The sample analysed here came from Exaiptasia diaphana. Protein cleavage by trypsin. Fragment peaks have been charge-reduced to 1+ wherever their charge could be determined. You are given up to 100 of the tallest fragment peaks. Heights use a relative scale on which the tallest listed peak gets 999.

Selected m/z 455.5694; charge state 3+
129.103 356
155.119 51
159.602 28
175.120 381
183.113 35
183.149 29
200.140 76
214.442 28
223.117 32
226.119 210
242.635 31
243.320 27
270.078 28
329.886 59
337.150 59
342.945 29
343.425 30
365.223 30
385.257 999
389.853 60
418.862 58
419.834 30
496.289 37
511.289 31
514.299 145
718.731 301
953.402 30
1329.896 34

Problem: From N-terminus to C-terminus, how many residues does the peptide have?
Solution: A total of 11 residues.

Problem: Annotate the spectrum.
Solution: 385.26 -> y3, 175.12 -> y1, 514.30 -> y4, 200.14 -> b2, 496.29 -> y4-H2O, 183.11 -> b2-NH3, 511.29 -> b5-H3PO4

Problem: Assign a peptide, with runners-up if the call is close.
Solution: KAS(ph)LENKEPLR
Assignment confidence: very high, 99%
Next best: n/a

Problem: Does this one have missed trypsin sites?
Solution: The sequence shows 2: after K1 and K7.

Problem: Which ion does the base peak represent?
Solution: The peak at m/z 385.257 belongs to y3, i.e. the last 3 residues (PLR), charge 1+.

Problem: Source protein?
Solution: Uncharacterized protein (A0A913YS15), residues 1765 to 1775; the same sequence is also encoded elsewhere (other genes: 1).

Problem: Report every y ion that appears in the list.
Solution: y1, y3 and y4.